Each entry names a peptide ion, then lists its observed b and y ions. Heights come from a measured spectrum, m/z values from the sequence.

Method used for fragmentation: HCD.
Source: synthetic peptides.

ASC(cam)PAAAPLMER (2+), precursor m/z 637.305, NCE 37
159.076	4	b2
175.119	20	y1
304.162	2	y2
319.107	4	b3
435.202	5	y3
478.255	3	y9(2+)
548.286	1	y4
645.339	47	y5
716.376	29	y6
787.413	37	y7
858.450	29	y8
955.503	100	y9
1115.534	2	y10

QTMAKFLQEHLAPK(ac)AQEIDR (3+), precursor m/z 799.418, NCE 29
175.119	15	y1
202.119	2	y3(2+)
230.114	11	b2
290.146	1	y2
361.154	2	b3
403.230	4	y3
432.191	3	b4
451.241	1	y7(2+)
499.767	38	y8(2+)
532.273	2	y4
535.285	7	y9(2+)
607.803	18	b10(2+)
660.357	9	y11(2+)
664.345	12	b11(2+)
699.864	13	b12(2+)
731.368	10	y6
845.450	8	y14(2+)
901.474	6	y7
918.984	16	y15(2+)
983.031	11	y16(2+)
998.527	100	y8
1018.550	15	y17(2+)
1069.564	55	y9
1077.540	4	b9
1084.070	14	y18(2+)
1134.594	2	y19(2+)
1182.648	16	y10
1319.707	4	y11

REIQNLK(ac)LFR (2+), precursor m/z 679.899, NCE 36
175.119	100	y1
286.151	17	b2
321.172	6	b5(2+)
322.187	18	y2
399.235	10	b3
435.271	13	y3
462.767	9	b7(2+)
519.309	2	b8(2+)
527.294	17	b4
605.377	15	y4
641.337	24	b5
718.461	14	y5
754.421	63	b6
832.504	25	y6
924.526	77	b7
960.562	38	y7
1037.610	44	b8
1073.647	62	y8
1184.679	30	b9
1202.689	68	y9

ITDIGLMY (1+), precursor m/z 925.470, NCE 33
182.081	6	y1
215.139	16	b2
313.122	35	y2
330.166	87	b3
483.227	3	y4
500.271	100	b5
596.311	3	y5
613.356	26	b6
744.396	3	b7

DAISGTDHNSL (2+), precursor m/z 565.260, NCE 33
110.071	6	imm(H)
132.102	6	y1
187.071	47	b2
219.134	4	y2
300.155	20	b3
333.177	1	y3
387.187	7	b4
470.236	14	y4
472.228	2	y9(2+)
585.263	8	y5
686.310	5	y6
743.332	30	y7
797.342	1	b8
830.364	100	y8
911.385	1	b9
943.448	10	y9
998.417	2	b10

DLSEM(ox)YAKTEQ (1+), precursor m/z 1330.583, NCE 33
147.076	14	y1
229.118	11	b2
276.119	6	y2
316.150	12	b3
377.167	10	y3
445.193	24	b4
505.262	100	y4
576.299	55	y5
592.228	29	b5
739.362	24	y6
755.292	21	b6
826.329	16	b7
886.398	7	y7
954.424	4	b8
1055.471	16	b9
1184.514	12	b10

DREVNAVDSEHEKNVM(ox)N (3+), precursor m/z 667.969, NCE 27
133.061	33	y1
280.096	100	y2
444.206	67	y7(2+)
552.243	67	y9(2+)
626.781	33	b11(2+)
685.326	67	b6
691.303	33	b12(2+)
755.350	33	b13(2+)
812.372	33	b14(2+)
861.906	100	b15(2+)
899.422	67	b8
935.423	33	b16(2+)